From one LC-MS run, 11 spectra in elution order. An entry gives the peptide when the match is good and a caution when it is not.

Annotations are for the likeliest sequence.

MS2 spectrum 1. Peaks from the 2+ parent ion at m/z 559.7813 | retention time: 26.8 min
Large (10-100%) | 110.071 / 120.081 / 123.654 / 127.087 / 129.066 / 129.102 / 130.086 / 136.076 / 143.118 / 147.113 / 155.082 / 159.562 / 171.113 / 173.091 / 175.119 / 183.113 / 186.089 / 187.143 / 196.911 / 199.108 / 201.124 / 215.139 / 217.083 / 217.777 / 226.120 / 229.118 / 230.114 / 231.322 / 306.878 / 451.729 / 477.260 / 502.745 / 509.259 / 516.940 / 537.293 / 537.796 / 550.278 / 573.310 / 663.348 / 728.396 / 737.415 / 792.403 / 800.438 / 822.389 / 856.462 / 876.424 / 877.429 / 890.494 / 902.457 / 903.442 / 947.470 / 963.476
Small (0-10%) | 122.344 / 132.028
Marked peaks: no ion series assigned
Top candidate: none found

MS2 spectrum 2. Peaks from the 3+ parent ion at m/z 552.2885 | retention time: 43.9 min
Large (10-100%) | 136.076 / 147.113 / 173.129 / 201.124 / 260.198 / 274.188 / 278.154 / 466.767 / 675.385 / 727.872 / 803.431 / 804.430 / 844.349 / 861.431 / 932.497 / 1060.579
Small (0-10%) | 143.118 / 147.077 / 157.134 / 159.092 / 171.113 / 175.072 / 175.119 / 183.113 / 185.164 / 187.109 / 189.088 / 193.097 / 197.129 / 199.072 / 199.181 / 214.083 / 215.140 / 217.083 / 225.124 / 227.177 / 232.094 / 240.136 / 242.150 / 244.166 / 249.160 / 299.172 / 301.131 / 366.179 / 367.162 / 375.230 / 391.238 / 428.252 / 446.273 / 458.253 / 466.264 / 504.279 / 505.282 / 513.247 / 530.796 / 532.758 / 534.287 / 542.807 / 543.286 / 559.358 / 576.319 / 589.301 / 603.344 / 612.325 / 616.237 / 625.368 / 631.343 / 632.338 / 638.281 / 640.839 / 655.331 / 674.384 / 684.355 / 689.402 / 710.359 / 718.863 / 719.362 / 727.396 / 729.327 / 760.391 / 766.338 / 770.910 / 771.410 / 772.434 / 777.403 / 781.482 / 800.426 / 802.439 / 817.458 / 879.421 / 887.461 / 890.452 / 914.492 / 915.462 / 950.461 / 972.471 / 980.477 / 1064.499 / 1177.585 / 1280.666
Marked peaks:
y1	147.113
y2	278.154
y3	391.238
y4	505.282
y5	576.319
y6	689.402
y7	817.458
y8	932.497
y9	1060.579
y9++	530.796
y10++	612.325
y11	1280.666
y11++	640.839
y12++	684.355
y13++	727.872
y14++	777.403
b2	201.124
y8-NH3	915.462
y13-H2O++	718.863
y13-NH3++	719.362
b2-H2O	183.113
a2	173.129
int SS-CO	147.077
int SS	175.072
int VS	187.109
int SSG-H2O	214.083
int SSG	232.094
int QL	242.150
int LAN	299.172
imm Y	136.076
Top candidate: TVSSGYKDQLANLMK, probability 0.99
Mass error: +2.5 ppm

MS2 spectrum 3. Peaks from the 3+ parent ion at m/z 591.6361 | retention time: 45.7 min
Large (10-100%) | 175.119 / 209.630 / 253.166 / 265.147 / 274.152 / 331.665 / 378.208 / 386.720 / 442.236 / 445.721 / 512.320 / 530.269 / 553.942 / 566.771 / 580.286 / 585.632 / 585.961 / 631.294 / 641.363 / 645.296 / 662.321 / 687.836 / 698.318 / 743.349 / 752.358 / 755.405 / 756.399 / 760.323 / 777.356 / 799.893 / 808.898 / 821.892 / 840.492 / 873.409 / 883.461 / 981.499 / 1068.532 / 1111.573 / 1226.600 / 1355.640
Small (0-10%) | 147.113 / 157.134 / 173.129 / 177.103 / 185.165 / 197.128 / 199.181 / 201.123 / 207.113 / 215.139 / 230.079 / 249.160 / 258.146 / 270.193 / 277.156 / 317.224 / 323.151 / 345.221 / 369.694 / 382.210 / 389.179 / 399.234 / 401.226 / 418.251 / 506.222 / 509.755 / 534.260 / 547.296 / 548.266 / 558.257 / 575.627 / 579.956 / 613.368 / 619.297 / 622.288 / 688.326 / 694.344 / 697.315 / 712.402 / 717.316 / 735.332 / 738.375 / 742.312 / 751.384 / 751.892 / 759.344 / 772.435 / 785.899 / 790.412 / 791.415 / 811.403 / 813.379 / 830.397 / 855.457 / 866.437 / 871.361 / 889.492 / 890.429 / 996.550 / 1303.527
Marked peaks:
y1	175.119
y3	418.251
y3++	209.630
y4	547.296
y4++	274.152
y5	662.321
y5++	331.665
y6	777.356
y6++	389.179
y7	890.429
y7++	445.721
y8++	509.755
y9++	566.771
y10++	631.294
y11++	687.836
y12++	752.358
y13+++	553.942
b2	270.193
b3	399.234
b4	512.320
b5	641.363
b6	755.405
b6++	378.208
b7	883.461
b7++	442.236
b8	996.550
b9	1111.573
b10	1226.600
b11	1355.640
b13++	799.893
y3-NH3	401.226
y4-NH3	530.269
y4-H2O++	265.147
y5-NH3	645.296
y5-NH3++	323.151
y6-H2O	759.344
y6-NH3	760.323
y7-NH3	873.409
y9-NH3++	558.257
y10-H2O++	622.288
y12-H2O++	743.349
y13-NH3++	821.892
b2-NH3	253.166
b3-NH3	382.210
b6-NH3	738.375
b6-NH3++	369.694
b7-NH3	866.437
a5	613.368
p-H2O+++	585.632
p-NH3+++	585.961
Top candidate: IRELENQLDDESRR, probability 0.99
Mass error: +2.9 ppm

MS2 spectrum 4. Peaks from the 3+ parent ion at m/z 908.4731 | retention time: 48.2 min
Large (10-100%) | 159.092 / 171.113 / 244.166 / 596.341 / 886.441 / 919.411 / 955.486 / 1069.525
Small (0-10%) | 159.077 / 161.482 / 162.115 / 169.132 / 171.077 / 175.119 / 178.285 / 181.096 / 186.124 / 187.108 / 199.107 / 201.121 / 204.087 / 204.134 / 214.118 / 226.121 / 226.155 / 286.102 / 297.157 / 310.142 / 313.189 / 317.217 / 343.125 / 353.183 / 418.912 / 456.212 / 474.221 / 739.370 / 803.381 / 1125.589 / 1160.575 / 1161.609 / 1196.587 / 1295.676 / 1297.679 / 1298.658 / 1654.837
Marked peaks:
y2	244.166
y6	596.341
y9	955.486
y10	1069.525
y21++	1125.589
b2	171.113
b5	474.221
b9	886.441
b16	1654.837
y2-H2O	226.155
b5-H2O	456.212
b12-NH3	1196.587
int GT	159.077
int DPP	310.142
int QAI	313.189
int PPSA	353.183
Top candidate: LGTSDPLTTQQAIEAKNPFDPPSAPK, probability 0.90
Mass error: +5.9 ppm

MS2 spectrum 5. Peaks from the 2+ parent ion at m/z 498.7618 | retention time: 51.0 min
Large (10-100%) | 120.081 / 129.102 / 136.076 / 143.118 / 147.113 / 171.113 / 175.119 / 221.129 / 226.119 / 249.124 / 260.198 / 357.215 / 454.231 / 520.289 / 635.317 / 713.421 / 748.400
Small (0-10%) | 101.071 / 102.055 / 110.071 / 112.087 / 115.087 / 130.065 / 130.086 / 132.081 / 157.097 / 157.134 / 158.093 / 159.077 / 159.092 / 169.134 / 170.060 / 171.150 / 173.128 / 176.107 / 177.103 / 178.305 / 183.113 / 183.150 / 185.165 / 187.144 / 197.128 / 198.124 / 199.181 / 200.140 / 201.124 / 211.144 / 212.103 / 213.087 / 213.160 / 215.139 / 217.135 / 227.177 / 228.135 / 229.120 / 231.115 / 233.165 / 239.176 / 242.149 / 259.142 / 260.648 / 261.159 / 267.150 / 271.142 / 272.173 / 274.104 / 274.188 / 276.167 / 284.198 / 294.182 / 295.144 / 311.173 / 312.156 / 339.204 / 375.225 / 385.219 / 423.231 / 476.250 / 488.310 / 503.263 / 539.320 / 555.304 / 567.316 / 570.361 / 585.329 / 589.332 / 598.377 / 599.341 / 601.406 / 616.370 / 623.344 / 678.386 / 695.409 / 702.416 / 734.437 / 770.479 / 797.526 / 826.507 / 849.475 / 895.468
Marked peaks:
y1	175.119
y2	274.188
y4	520.289
y4++	260.648
y5	635.317
y6	748.400
y7	895.468
b2	249.124
y1-NH3	158.093
y4-NH3	503.263
b2-H2O	231.115
a2	221.129
imm R-NH3	112.087
imm F	120.081
Top candidate: TFLDM[Oxidation]VVR, probability 0.75; none of these, probability 0.25

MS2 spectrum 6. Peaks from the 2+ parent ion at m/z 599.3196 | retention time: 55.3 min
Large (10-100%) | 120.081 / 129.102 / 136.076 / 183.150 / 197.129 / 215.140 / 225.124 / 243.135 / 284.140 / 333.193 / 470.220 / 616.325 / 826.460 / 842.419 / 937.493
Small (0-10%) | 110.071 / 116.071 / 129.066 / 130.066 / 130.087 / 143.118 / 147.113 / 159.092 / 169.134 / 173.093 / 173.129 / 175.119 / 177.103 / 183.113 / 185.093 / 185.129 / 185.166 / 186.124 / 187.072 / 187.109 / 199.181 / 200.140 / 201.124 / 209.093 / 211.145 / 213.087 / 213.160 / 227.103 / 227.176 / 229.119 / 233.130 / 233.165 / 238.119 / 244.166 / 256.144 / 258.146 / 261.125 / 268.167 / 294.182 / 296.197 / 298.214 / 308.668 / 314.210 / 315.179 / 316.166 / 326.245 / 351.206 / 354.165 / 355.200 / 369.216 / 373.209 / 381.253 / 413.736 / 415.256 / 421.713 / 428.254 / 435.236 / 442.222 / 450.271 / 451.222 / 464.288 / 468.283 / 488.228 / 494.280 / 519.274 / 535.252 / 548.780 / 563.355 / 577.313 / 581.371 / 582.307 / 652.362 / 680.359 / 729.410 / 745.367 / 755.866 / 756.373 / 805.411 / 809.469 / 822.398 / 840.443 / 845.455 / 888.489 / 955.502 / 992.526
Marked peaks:
y1	175.119
y3	435.236
y4	582.307
y5	745.367
y6	842.419
y6++	421.713
y7	955.502
b2	243.135
b5	616.325
b2-H2O	225.124
a2	215.140
int LP-CO	183.150
int LL-CO	199.181
int LP	211.145
int LL	227.176
int PY-CO	233.130
int PY	261.125
imm F	120.081
imm Y	136.076
Top candidate: ELLPYFPYR, probability 0.99
Mass error: +1.4 ppm

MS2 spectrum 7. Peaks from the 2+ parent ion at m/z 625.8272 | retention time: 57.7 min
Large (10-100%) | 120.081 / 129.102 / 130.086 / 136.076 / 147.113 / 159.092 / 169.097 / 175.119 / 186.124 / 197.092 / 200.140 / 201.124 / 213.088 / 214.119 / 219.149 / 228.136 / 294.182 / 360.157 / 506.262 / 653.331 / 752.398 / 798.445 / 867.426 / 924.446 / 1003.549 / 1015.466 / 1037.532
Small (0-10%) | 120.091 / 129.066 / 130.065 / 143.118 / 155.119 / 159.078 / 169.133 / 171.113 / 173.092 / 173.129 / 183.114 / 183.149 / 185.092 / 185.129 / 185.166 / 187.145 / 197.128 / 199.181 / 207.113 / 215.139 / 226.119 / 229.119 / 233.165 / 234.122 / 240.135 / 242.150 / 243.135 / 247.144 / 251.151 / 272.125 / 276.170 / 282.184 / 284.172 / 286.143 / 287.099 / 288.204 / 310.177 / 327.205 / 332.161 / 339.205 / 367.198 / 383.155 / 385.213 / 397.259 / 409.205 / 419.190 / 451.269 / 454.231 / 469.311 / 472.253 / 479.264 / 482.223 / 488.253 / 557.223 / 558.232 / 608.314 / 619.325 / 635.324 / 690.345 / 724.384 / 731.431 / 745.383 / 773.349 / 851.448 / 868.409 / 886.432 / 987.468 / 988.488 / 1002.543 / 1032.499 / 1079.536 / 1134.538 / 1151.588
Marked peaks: no ion series assigned
Top candidate: not identified

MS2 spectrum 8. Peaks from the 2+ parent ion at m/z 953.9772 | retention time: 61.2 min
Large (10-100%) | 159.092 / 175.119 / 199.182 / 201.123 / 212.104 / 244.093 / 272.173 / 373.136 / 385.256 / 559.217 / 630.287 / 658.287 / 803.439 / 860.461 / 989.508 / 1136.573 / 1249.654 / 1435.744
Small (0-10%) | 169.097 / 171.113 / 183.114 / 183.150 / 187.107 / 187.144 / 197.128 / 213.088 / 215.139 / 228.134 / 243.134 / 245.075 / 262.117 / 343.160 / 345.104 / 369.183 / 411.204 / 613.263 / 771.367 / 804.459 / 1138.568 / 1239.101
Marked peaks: no ion series assigned
Top candidate: unknown

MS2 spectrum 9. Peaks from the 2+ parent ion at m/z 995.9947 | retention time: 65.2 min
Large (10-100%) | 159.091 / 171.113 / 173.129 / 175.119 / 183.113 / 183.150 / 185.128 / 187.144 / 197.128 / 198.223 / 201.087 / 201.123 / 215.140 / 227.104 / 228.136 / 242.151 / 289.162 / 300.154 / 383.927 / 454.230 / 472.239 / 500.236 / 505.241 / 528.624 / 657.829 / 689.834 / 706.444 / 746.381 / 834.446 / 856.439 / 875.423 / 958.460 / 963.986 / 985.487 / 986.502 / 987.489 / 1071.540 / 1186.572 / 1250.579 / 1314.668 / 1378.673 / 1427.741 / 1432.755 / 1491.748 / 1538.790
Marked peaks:
y1	175.119
y3	289.162
y5	505.241
y7	746.381
y8	875.423
y11	1250.579
y12	1378.673
y12++	689.834
y13	1491.748
b2	171.113
b3	242.151
b5	500.236
b8	856.439
y9-CH4SO	958.460
y10-CH4SO	1071.540
y11-CH4SO	1186.572
y12-CH4SO	1314.668
a5	472.239
p-NH3++	987.489
Top candidate: GLAEEIKDLM[Oxidation]EQISEGGR, probability 0.99
Mass error: +3.6 ppm

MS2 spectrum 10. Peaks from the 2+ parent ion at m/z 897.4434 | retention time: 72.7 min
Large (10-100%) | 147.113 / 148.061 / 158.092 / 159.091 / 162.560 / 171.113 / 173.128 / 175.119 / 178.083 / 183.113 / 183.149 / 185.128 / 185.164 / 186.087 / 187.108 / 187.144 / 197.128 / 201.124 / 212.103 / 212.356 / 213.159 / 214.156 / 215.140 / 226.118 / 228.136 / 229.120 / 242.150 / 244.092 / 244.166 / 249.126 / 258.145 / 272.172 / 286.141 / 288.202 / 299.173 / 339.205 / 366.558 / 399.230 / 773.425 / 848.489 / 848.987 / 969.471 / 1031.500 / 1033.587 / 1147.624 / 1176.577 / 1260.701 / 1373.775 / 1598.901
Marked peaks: no ion series assigned
Top candidate: unassigned

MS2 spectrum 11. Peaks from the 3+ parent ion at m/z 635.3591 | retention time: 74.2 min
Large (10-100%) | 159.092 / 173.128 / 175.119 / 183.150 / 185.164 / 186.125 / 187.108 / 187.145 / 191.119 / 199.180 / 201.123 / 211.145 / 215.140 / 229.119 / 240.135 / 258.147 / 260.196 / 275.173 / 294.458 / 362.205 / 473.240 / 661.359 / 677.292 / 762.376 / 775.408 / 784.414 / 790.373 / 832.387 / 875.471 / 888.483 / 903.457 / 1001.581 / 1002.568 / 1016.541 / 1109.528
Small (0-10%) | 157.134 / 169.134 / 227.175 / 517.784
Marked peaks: no ion series assigned
Top candidate: unassigned

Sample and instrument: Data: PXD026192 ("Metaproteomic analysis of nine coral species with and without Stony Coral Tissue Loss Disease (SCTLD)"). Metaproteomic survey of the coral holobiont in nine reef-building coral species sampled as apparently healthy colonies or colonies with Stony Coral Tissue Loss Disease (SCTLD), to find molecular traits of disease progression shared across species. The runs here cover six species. The digestion used trypsin. Acquisition was done on Orbitrap Fusion Lumos.